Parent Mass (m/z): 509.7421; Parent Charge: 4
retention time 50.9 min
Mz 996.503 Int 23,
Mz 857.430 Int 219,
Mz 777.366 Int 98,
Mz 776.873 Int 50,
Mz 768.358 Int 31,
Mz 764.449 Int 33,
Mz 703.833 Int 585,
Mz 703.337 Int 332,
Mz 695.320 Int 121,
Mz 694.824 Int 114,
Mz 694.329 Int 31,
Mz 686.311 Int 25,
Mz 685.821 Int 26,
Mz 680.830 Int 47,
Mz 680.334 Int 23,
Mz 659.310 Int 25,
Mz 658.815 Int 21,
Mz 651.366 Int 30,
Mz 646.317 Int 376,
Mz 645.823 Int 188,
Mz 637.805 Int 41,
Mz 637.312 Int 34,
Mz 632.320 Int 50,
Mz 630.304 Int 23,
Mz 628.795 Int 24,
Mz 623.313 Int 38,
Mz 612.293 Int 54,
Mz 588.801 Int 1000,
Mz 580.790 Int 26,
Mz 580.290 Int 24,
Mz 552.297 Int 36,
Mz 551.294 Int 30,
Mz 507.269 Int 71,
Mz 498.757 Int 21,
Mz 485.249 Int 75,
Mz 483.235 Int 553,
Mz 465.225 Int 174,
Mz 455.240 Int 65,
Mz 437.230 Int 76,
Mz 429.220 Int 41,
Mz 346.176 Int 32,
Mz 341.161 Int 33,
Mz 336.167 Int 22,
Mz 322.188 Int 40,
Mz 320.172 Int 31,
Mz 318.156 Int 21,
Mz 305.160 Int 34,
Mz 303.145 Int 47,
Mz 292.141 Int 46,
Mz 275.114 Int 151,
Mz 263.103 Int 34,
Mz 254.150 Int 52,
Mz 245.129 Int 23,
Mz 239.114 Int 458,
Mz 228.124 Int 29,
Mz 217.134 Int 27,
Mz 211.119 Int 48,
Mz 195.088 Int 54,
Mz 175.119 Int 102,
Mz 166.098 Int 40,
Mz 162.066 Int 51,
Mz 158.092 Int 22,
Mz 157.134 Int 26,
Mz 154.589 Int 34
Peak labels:
mz,ion
175.119,y1
322.188,y2
485.249,y3
632.320,y4
857.430,y6
429.220,y6(2+)
507.269,y7(2+)
588.801,y8(2+)
646.317,y9(2+)
703.833,y10(2+)
777.366,y11(2+)
239.114,b2
336.167,b3
483.235,b4
630.304,b5
158.092,y1-17
305.160,y2-17
996.503,y7-17
498.757,y7-17(2+)
580.290,y8-17(2+)
637.805,y9-17(2+)
695.320,y10-17(2+)
318.156,b3-18
465.225,b4-18
612.293,b5-18
211.119,a2
455.240,a4
217.134,int. PF-28
245.129,int. PF
263.103,int. FN(+0.98)
320.172,int. YR
346.176,int. TPF
580.790,y8-17(2+) iso1
Possible peptides: {"HTPFFN(+0.98)N(+0.98)YRPQFYFR": "95%"}
Modified residues: deamidation on N6 and deamidation on N7
Elemental formula: C99H126N24O24
Theoretical neutral mass: 2034.9377 Da
Error: +0.8 ppm
Cleavages seen: 12 of 14
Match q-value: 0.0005
Protein: Elongation factor Tu (tuf1, Q0K5Z9)
Residues: 322-336

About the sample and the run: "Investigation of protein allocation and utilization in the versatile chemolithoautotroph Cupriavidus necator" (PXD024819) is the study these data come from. Origin (species): Cupriavidus necator H16. The sample: strain: H16 (DSM 428); genome: GCA_000009285.2; material: whole cells; setting: chemostat steady state; medium: minimal medium, ammonium limitation (fructose carbon source); dilution rate: 0.25 per hour. The proteins underwent trypsin digestion. Which instrument and fragmentation? Q Exactive HF and HCD.